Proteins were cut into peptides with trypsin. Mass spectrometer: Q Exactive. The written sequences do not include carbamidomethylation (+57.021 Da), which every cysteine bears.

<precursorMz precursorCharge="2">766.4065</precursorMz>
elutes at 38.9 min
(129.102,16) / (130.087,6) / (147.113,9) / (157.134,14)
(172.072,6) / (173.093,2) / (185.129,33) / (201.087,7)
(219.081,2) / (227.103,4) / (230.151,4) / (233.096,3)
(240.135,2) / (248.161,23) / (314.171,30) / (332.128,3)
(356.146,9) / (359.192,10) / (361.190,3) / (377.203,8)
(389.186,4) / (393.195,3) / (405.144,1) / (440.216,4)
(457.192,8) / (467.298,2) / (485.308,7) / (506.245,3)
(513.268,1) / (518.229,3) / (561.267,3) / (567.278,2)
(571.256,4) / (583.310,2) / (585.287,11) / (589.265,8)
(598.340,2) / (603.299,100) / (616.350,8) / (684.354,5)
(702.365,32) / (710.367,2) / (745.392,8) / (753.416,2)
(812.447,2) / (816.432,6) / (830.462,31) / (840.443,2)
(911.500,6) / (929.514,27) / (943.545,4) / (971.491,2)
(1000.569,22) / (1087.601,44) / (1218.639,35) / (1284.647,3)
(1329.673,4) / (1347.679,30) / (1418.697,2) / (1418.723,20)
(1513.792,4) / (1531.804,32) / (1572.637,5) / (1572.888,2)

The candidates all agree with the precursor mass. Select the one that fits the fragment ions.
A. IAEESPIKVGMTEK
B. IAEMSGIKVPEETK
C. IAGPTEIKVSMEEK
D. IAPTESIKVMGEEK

B = IAEMSGIKVPEETK. Count of matched b and y ions: 7 for A, 18 for B, 4 for C and 4 for D.

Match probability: 99%
Labelled peaks:
129.102 y1-H2O
130.087 y1-NH3
147.113 y1
157.134 a2
173.093 internal AE-CO
185.129 b2
201.087 internal AE
219.081 internal MS
227.103 internal PE
230.151 y2-H2O
248.161 y2
314.171 b3
332.128 internal AEM
356.146 internal PEE
359.192 y3-H2O
377.203 y3
389.186 internal MSGI
405.144 internal EMSG
457.192 internal PEET
506.245 y4
561.267 a6
571.256 b6-H2O
585.287 y5-H2O
589.265 b6
603.299 y5
684.354 y6-H2O
702.365 y6
830.462 y7
911.500 b9-H2O
929.514 b9
943.545 y8
1000.569 y9
1087.601 y10
1218.639 y11
1284.647 b12
1329.673 y12-H2O
1347.679 y12
1418.723 y13
1531.804 parent